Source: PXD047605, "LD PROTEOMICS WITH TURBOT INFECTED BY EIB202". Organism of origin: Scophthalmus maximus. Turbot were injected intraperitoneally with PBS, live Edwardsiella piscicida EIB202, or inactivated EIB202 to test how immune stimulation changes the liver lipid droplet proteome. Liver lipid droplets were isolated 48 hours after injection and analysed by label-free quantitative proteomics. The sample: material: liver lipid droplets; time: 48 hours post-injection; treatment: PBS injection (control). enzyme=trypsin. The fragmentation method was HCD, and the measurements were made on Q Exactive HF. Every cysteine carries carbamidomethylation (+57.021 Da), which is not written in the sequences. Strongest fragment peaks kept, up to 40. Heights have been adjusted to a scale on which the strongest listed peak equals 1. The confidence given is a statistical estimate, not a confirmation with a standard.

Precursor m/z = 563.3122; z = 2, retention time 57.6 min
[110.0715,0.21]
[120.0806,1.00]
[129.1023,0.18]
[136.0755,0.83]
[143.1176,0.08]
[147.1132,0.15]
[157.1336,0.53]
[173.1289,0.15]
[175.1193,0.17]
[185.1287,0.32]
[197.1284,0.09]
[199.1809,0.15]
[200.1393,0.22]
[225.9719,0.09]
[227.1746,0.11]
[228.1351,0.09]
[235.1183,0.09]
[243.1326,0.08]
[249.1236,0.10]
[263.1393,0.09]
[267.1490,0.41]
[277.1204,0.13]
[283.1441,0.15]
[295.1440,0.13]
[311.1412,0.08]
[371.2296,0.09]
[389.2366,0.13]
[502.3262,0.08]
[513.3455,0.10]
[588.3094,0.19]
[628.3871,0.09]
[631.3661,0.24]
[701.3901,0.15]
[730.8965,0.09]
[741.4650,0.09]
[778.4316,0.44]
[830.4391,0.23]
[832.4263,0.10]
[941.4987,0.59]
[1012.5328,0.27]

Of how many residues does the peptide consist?
It contains 9 residues.

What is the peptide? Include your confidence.
LAYFEIELK (confident, 99%)

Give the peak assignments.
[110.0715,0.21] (n/a)
[120.0806,1.00] (F immonium)
[129.1023,0.18] (y1-H2O)
[136.0755,0.83] (Y immonium)
[143.1176,0.08] (n/a)
[147.1132,0.15] (y1)
[157.1336,0.53] (a2)
[173.1289,0.15] (n/a)
[175.1193,0.17] (n/a)
[185.1287,0.32] (b2)
[197.1284,0.09] (n/a)
[199.1809,0.15] (n/a)
[200.1393,0.22] (n/a)
[225.9719,0.09] (n/a)
[227.1746,0.11] (n/a)
[228.1351,0.09] (n/a)
[235.1183,0.09] (n/a)
[243.1326,0.08] (int(EI))
[249.1236,0.10] (int(FE-CO))
[263.1393,0.09] (n/a)
[267.1490,0.41] (n/a)
[277.1204,0.13] (int(FE))
[283.1441,0.15] (int(YF-CO))
[295.1440,0.13] (n/a)
[311.1412,0.08] (int(YF))
[371.2296,0.09] (y3-H2O)
[389.2366,0.13] (y3)
[502.3262,0.08] (y4)
[513.3455,0.10] (n/a)
[588.3094,0.19] (n/a)
[628.3871,0.09] (n/a)
[631.3661,0.24] (y5)
[701.3901,0.15] (n/a)
[730.8965,0.09] (n/a)
[741.4650,0.09] (n/a)
[778.4316,0.44] (y6)
[830.4391,0.23] (n/a)
[832.4263,0.10] (n/a)
[941.4987,0.59] (y7)
[1012.5328,0.27] (y8)

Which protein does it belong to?
Uncharacterized protein (F2P81_000476, A0A6A4TL87), residues 774 to 782 (other genes whose proteins hold it: 4).

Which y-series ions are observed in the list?
y1, y3, y4, y5, y6, y7 and y8.

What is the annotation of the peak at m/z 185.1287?
For m/z 185.1287, the assignment is b2: the first 2 residues (LA), charge 1+.